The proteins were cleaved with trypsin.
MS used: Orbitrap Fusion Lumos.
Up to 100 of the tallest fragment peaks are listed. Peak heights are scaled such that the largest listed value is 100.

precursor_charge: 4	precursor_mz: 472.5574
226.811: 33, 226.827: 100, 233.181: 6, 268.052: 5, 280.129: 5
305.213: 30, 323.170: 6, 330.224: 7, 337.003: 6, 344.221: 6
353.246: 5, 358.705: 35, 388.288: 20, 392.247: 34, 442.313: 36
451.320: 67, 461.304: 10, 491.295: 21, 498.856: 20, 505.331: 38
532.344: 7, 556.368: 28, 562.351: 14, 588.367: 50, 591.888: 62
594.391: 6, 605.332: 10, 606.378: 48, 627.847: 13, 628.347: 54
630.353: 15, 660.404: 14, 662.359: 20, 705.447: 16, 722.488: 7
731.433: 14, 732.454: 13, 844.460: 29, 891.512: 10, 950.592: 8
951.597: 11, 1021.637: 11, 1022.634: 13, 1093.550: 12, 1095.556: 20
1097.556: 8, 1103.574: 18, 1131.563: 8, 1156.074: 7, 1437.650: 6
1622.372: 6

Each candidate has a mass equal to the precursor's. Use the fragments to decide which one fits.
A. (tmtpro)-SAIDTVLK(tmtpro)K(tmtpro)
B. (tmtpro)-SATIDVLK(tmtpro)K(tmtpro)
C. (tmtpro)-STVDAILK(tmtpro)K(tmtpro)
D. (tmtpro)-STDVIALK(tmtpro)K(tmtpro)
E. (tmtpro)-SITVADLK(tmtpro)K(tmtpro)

E, (tmtpro)-SITVADLK(tmtpro)K(tmtpro). Tally of matched b and y ions: 5 for A, 5 for B, 5 for C, 5 for D and 10 for E.

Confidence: 99%
Assigned peaks:
y1: 451.320
y5++: 591.888
b3-H2O: 588.367
b3: 606.378
b2: 505.331
y2++: 442.313
b1: 392.247
intact tag: 305.213
y4++: 556.368
y3++: 498.856
b4: 705.447
internal ADLK(tmtpro): 732.454
b6: 891.512